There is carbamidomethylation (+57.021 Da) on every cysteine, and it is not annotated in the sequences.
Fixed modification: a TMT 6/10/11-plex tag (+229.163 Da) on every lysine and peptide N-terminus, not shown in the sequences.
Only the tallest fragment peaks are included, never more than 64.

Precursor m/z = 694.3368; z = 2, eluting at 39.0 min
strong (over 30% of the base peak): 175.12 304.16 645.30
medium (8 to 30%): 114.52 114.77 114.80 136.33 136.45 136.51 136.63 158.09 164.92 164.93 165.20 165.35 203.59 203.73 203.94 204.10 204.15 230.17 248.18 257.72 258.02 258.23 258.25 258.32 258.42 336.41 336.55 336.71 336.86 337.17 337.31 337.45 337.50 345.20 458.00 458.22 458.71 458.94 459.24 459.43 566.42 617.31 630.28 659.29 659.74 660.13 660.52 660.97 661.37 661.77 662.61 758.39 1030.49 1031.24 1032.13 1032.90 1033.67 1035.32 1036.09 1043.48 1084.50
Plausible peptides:
  DNGELPNDER 0.99
PTMs: only the fixed ones; Molecular formula: C53[13C]4H91N16[15N]O23; Monoisotopic mass: 1386.6578 Da; Mass error: +0.9 ppm; Backbone bonds with an ion: 6 of 9; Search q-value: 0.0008; Protein match: Neuronal cell adhesion molecule (Nrcam, Q810U4); Protein positions: 578-587; Protein's organism: Mus musculus; Precursor neutral mass: 1386.659 Da; Residues the ladder does not order: G3-E4, P6-D8
Annotation: 158.09: y1-NH3, 175.12: y1, 230.17: intact tag, 304.16: y2, 345.20: b1, 459.24: b2, 617.31: a4, 630.28: y5, 645.30: b4, 758.39: b5, 1043.48: y9, 1084.50: b8

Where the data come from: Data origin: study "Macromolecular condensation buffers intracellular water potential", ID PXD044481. The origin of the sample is Mus musculus. Sample conditions: material: primary lung fibroblasts; tmt channels: control, hypoosmotic, hyperosmotic, low temperature, high temperature (duplicates) mixed in one run. For digestion, trypsin was used. How were the spectra acquired? On Q Exactive, using HCD.